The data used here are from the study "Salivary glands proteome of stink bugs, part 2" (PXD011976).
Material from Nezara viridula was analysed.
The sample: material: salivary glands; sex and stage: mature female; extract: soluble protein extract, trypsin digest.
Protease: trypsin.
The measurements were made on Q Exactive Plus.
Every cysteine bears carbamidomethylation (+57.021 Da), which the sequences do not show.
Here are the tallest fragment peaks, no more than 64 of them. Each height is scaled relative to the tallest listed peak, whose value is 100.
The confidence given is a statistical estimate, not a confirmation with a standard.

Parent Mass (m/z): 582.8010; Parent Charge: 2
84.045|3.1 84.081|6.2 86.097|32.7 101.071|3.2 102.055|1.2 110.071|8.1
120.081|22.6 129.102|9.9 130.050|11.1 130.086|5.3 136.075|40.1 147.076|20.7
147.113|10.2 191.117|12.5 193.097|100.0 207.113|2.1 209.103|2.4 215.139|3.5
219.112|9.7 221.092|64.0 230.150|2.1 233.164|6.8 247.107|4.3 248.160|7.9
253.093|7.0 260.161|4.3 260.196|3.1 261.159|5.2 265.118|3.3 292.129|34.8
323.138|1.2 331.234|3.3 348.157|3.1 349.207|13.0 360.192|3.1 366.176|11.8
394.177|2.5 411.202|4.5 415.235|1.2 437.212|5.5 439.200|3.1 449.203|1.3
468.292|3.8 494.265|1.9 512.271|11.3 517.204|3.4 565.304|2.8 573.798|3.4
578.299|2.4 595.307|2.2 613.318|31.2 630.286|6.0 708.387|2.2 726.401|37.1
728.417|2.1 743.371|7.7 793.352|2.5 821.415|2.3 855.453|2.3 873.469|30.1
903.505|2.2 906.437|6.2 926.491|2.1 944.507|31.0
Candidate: GYAFITYTTK
Assignment confidence: high, 99%
Modified residues: none
Chemical formula: C56H81N11O16
Calculated mass: 1163.5863 Da
Matched intensity: 80%
Cleavages seen: 8 of 9
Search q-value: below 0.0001
Taxon: Nezara viridula
Observed mass: 1163.587 Da
Residues whose order the peaks leave open: G1-Y2
Fragment assignments:
K-NH3 immonium	84.081
L/I immonium	86.097
F immonium	120.081
y1-H2O	129.102
y1-NH3	130.086
Y immonium	136.075
y1	147.113
int(AF-CO)	191.117
a2	193.097
int(IT)	215.139
int(AF)	219.112
b2	221.092
y2-H2O	230.150
int(FI-CO)	233.164
int(TY-H2O)	247.107
y2	248.160
int(FI)	261.159
int(TY)	265.118
b3	292.129
y3	349.207
a4	411.202
b4	439.200
y4-H2O	494.265
y4	512.271
parent-H2O++	573.798
y5-H2O	595.307
y5	613.318
y6-H2O	708.387
y6	726.401
y7-H2O	855.453
y7	873.469
y8-H2O	926.491
y8	944.507